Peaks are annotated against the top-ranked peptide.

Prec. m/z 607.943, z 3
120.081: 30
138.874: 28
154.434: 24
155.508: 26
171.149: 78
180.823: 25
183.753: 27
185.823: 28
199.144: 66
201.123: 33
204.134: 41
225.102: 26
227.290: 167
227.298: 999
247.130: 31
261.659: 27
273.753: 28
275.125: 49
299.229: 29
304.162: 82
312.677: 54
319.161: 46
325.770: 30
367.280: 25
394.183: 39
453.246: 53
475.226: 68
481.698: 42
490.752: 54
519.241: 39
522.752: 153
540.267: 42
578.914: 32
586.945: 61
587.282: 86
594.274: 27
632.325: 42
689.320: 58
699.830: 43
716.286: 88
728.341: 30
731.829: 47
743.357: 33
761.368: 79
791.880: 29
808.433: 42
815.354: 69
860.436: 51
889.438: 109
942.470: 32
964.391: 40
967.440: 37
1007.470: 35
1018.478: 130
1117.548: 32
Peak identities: 204.134: y2, 319.161: y3, 519.241: y5, 632.325: y6, 761.368: y7, 860.436: y8, 1007.470: y9, 716.286: b6, 815.354: b7, 481.698: b8++, 743.357: y7-H2O
Candidate sequences:
#1 EERGDEVM(ox)VELAEN(deam)GK - 0.99
Modifications: oxidation on M8 and deamidation on N14; Bonds covered: 8 of 15; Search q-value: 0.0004; From protein: Myosin-10 (MYH10, P35580); Location: 52-67; Protein's organism: Homo sapiens; Observed mass: 1820.807 Da

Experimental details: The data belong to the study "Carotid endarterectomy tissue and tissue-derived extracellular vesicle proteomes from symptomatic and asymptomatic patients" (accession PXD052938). Source organism: Homo sapiens. The enzyme used for digestion was trypsin. MS2 spectra: HCD, acquired on Orbitrap Exploris 480.